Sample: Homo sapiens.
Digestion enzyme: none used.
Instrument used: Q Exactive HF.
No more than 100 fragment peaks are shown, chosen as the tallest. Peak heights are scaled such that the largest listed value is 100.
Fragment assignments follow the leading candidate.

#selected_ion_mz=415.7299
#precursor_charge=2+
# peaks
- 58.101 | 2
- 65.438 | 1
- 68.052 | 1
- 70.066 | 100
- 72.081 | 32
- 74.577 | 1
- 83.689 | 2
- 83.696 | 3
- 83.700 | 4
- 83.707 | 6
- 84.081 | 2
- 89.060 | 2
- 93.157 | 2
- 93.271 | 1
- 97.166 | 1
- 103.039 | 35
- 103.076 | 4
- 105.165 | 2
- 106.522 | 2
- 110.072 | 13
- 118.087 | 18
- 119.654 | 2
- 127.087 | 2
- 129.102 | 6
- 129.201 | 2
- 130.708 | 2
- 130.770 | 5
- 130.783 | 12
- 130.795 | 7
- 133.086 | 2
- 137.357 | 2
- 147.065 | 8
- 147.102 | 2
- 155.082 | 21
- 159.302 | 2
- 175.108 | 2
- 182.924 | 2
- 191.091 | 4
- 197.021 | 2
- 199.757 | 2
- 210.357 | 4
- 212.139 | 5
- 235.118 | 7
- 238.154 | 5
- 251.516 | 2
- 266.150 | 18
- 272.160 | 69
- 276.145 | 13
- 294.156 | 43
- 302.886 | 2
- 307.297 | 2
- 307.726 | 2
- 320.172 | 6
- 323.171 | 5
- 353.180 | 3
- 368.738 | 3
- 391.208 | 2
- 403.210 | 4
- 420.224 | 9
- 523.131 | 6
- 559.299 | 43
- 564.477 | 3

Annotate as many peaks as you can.
70.066 is imm P | 72.081 is imm V | 110.072 is imm H | 118.087 is y1 | 127.087 is int. PG-CO | 129.102 is a2 | 155.082 is int. PG | 175.108 is y2 | 235.118 is int. HP | 266.150 is int. PPA | 272.160 is y3 | 276.145 is b3-H2O | 294.156 is b3 | 323.171 is int. PAPG | 391.208 is b4 | 403.210 is int. HPPA | 420.224 is int. PPAPG | 559.299 is b6

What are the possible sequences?
GVHPPAPGV
How sure: 0.99

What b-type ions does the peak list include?
b3, b4 and b6.

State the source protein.
Splicing factor 3A subunit 2 (SF3A2, Q15428), residues 300 to 308.